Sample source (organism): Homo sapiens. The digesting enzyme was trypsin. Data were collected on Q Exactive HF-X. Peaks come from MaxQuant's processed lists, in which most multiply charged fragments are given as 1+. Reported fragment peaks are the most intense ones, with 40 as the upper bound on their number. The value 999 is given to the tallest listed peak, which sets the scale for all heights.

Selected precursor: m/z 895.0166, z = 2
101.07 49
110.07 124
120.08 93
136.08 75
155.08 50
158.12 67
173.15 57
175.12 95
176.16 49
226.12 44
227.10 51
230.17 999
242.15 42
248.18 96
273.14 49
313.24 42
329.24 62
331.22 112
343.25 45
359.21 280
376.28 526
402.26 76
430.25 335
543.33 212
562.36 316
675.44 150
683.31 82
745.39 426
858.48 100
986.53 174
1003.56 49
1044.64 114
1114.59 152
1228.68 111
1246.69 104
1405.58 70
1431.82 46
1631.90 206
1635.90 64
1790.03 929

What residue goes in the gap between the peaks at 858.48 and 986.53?
gap=128.05; residue=glutamine (Q); residue mass=128.06

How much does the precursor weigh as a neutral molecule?
Multiplying (m/z − 1.00728) by 2 gives a neutral mass of 1788.019 Da.

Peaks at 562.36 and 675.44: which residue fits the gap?
Between the peaks lies a gap of 113.08, matching leucine or isoleucine (L/I), for which the residue mass is 113.08.

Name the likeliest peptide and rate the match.
[TMT6plex]-EAISDLQQLWK[TMT6plex] - very high

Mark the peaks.
101.07: imm(Q), 230.17: tag ion, 242.15: internal-LQ, 331.22: a(1), 359.21: b(1), 376.28: y(1), 402.26: a(2), 430.25: b(2), 543.33: b(3), 562.36: y(2), 675.44: y(3), 745.39: b(5), 858.48: b(6), 986.53: b(7), 1044.64: y(6), 1114.59: b(8), 1228.68: y(8)-H2O, 1246.69: y(8)